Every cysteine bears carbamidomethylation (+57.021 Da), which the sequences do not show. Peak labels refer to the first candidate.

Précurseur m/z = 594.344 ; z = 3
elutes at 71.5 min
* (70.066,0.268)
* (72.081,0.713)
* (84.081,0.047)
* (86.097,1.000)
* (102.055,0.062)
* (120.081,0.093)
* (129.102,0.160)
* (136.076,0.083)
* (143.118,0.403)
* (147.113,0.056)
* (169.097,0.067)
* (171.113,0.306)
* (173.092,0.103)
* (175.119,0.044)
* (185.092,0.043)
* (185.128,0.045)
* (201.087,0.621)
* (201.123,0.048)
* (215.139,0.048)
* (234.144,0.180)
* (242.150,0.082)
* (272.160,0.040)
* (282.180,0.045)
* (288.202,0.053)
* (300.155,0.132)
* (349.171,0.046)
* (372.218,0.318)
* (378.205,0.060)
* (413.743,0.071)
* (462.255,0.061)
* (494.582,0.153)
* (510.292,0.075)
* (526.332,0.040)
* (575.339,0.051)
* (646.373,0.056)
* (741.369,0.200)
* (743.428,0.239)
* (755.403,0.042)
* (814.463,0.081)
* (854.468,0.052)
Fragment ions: imm. P 70.066, imm. V 72.081, imm. K-NH3 84.081, imm. L/I 86.097, imm. E 102.055, y1-H2O 129.102, a2 143.118, y1 147.113, int. AP 169.097, b2 171.113, int. IA 185.128, y2 234.144, a3 272.160, int. IAP 282.180, b3 300.155, y3 349.171, y7++ 372.218, b7++ 378.205, y4 462.255, int. PALID 510.292, y5 575.339, y6 646.373, y7 743.428, b7 755.403, y8 814.463, b8 854.468
Putative peptide: AVENVNKVIAPALIDSK 0.99
Mods: none; Chemical formula: C79H137N21O25; Monoisotopic mass: 1780.0094 Da; Share of listed intensity explained: 73%; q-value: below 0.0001; Source protein: phosphopyruvate hydratase (CNAG_03072, J9VGV0); Protein positions: 65-81; Protein's organism: Cryptococcus neoformans

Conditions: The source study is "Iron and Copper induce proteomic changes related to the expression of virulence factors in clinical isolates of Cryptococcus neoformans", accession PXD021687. Organism: Cryptococcus neoformans VNI. Conditions of this sample: strain: clinical isolate 2807 (VNI); material: cytoplasmic protein extract of yeast cells; medium: minimal medium. The sample was digested using trypsin. Mass spectrometer: Q Exactive HF.